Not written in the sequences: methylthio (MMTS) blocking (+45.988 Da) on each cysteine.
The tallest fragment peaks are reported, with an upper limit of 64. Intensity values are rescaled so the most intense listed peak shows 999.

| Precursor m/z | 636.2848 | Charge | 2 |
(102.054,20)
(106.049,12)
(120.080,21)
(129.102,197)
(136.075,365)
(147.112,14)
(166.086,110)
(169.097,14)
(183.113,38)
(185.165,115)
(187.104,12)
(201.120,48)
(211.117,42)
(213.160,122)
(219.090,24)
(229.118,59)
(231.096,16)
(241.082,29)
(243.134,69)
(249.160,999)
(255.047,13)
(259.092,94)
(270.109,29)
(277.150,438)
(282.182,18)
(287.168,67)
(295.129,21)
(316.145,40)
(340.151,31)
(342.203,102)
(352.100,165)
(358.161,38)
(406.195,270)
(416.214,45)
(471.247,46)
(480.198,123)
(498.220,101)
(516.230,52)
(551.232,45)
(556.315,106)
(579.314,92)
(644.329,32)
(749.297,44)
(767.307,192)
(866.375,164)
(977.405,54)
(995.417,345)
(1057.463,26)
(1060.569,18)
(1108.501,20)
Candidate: YIEVESAKPCS (confident)
Modified residues: only the fixed ones; Molecular formula: C54H86N12O19S2; Theoretical neutral mass: 1270.5574 Da; Precursor error: -1.8 ppm; Bonds covered: 9 of 10; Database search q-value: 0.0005; Protein: Cytochrome c domain-containing protein (HPBE_LOCUS26287, A0A183GUB8); Organism: Heligmosomoides polygyrus
Assignments:
249.16	a2
136.08	Y immonium
995.42	y9
406.20	b3
767.31	y7
352.10	y3
866.38	y8
480.20	y4
342.20	int IEV
243.13	int IE
229.12	int EV
977.41	y9-H2O
471.25	int IEVE
416.21	int ESAK
551.23	y5
749.30	y7-H2O
358.16	int EVE
340.15	int EVE-H2O
1108.50	y10
102.05	E immonium
255.05	y2
106.05	y1

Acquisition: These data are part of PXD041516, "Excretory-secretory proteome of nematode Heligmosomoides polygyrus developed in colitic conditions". Organism(s): Heligmosomoides polygyrus bakeri. Recorded for this sample: material: excretory-secretory products; time: L4 stage (6 days post infection). The digestion used trypsin. Acquired on LTQ Orbitrap Elite.